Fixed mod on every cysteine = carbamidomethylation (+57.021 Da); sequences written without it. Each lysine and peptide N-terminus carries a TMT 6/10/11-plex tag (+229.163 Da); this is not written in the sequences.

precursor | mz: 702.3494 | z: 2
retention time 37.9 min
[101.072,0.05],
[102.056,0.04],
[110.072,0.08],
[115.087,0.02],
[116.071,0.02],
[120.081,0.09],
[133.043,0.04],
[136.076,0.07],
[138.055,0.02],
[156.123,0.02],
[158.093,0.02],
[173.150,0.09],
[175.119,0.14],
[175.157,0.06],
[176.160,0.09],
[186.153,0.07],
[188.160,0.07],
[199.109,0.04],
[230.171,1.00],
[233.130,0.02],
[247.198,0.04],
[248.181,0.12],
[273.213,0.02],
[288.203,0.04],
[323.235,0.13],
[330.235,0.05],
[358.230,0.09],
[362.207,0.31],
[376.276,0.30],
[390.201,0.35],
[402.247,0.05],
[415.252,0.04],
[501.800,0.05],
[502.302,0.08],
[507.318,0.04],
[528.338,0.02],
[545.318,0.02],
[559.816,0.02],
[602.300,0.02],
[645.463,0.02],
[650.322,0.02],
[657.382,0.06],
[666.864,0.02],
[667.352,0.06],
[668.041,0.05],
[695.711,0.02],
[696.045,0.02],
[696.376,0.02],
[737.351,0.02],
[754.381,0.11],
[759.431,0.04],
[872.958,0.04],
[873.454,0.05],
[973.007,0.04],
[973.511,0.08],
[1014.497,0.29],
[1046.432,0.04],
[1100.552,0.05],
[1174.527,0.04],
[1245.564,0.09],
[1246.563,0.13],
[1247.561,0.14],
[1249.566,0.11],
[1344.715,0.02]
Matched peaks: {"376.276": "y1 +K", "507.318": "y2 +M", "667.352": "y3 +C", "754.381": "y4 +S", "1014.497": "y6 +PY", "390.201": "b1 +C", "650.322": "b3 +PY", "737.351": "b4 +S", "362.207": "a1", "133.043": "imm C(cam)", "136.076": "imm Y", "230.171": "cleaved tag"}
Top candidate: CPYSCMK
Confidence in the match: fairly high
Modified residues: only the fixed ones; Error: +2.1 ppm; Share of listed intensity explained: 48%; Cleavages seen: 5 of 6; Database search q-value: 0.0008; Protein: NME/NM23 family member 7 (NME7, A0A669DUU1); Stretches of unproven order: P2-Y3

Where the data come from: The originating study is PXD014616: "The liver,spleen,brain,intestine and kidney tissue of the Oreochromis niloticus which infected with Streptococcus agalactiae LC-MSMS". Source organism: Oreochromis niloticus niloticus. Sample conditions: fraction: 5. Protein digestion was performed with trypsin. MS instrument: Q Exactive | fragmentation: HCD.